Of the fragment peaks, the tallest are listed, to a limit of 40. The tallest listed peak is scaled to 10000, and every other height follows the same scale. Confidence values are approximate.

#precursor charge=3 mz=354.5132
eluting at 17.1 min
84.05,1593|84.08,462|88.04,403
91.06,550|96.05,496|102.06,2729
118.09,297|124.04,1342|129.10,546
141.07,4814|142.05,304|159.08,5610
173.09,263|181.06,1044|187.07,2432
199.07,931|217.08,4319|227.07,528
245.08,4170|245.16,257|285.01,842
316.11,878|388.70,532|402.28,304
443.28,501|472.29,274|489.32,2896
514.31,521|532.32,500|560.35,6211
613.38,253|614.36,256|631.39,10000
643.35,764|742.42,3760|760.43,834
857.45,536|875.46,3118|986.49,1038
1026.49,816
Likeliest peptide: GEDEAASRKV
Match confidence: near certain
PTMs: none | Calculated mass: 1060.5149 Da | Mass error: +2.7 ppm | Matched intensity: 79% | Bonds covered: 7 of 9 | From protein: Muscular LMNA-interacting protein (MLIP, Q5VWP3) | Position in protein: 148-157 | Neutral mass: 1060.518 Da | Residues the ladder does not order: G1-E2, R8-K9
Peak identities:
y1	118.09
y3	402.28
y4	489.32
y4^2+	245.16
y5	560.35
y6	631.39
y7	760.43
y8	875.46
b2	187.07
y4-17	472.29
y6-18	613.38
y6-17	614.36
y7-18	742.42
y8-18	857.45
y9-18	986.49
a2	159.08
internal ED-28	217.08
internal ED-18	227.07
internal ED	245.08
internal DEA	316.11
internal ASRK	443.28
imm. E-18	84.05
imm. K-17	84.08
imm. D	88.04
imm. E	102.06

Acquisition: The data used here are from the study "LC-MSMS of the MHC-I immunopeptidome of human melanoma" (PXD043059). Derived from Homo sapiens. Sample conditions: extract: MHC class I immunoprecipitated peptides. Protease treatment was omitted before the peptides were measured. MS/MS acquired on orbitrap.